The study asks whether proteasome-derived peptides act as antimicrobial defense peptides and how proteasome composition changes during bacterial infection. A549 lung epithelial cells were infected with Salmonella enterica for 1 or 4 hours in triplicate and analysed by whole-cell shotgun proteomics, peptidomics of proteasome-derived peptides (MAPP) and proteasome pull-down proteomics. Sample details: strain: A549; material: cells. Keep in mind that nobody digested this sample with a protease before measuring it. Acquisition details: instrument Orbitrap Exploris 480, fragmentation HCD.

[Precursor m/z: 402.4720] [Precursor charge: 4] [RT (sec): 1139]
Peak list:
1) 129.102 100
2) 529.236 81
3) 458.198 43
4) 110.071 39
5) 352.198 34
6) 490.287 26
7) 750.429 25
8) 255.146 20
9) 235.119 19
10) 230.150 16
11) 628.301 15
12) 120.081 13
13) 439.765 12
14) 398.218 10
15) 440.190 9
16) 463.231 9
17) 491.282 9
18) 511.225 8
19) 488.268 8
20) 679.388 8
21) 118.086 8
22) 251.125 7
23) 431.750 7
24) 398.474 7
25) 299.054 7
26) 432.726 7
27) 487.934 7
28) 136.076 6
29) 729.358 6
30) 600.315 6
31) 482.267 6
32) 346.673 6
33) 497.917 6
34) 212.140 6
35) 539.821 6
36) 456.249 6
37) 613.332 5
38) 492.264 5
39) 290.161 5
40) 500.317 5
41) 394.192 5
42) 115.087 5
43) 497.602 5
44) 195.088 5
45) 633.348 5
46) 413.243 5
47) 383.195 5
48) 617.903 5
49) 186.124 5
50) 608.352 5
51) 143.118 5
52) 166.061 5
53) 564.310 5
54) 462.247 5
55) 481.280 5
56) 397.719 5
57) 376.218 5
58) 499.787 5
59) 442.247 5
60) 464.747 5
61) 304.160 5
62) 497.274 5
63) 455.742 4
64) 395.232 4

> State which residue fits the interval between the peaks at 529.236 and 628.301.
The step is 99.065; valine (V) has residue mass 99.068 and matches it.

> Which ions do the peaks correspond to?
118.086 -> y1, 255.146 -> y2, 352.198 -> y3, 608.352 -> y5, 679.388 -> y6, 750.429 -> y7, 439.765 -> y8^2, 490.287 -> y9^2, 539.821 -> y10^2, 458.198 -> b4, 529.236 -> b5, 628.301 -> b6, 729.358 -> b7, 464.747 -> b9^2, 564.310 -> b11^2, 497.274 -> b14^3, 462.247 -> y4-H2O, 463.231 -> y4-NH3, 481.280 -> y9-H2O^2, 440.190 -> b4-H2O, 511.225 -> b5-H2O, 455.742 -> b9-H2O^2, 398.218 -> parent-NH3^4, 212.140 -> TK-H2O internal, 230.150 -> TK internal, 235.119 -> PH internal, 110.071 -> Imm-H

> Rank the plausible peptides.
1) ERGDAVTKAAKQPHV: confident